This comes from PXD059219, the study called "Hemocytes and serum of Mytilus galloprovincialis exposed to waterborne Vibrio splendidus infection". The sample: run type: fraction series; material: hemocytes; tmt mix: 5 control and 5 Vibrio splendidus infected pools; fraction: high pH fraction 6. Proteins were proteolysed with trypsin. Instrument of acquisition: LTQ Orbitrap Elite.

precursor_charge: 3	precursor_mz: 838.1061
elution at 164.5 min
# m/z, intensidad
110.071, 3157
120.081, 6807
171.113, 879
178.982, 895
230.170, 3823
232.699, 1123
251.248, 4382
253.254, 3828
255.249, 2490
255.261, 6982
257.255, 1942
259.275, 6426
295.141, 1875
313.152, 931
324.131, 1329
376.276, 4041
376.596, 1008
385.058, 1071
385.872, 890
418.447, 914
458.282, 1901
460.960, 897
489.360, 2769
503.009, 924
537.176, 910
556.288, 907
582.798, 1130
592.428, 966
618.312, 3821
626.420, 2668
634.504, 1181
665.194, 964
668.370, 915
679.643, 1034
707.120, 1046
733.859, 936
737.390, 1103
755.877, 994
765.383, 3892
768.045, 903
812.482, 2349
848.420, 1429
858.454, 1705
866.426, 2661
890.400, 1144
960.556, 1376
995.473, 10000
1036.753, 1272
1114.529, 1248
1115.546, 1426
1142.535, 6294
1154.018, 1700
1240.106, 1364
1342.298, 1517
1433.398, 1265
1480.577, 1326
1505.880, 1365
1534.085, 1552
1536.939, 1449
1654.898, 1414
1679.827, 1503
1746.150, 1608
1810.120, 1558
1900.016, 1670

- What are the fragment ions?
  110.071: Imm-H, 120.081: Imm-F, 230.170: whole tag, 295.141: PTN-H2O internal, 313.152: PTN internal, 324.131: GEH internal, 376.276: y_1, 458.282: b_2, 489.360: y_2, 618.312: b_3, 626.420: y_3, 737.390: a_4, 765.383: b_4, 812.482: y_5, 848.420: b_5-H2O, 866.426: b_5, 995.473: b_6, 1142.535: b_7

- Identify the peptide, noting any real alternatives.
  (+229.16)-IDC(+57.02)FTEFPTNVFGEHLK(+229.16) [0.99]

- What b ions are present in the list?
  b2, b3, b4, b5, b6 and b7.

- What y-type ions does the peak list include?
  y1, y2, y3 and y5.

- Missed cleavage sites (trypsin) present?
  Count: 0.

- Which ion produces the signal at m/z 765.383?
  The peak at m/z 765.383 is the ion b_4, which here means the first 4 residues (IDCF), charge 1+.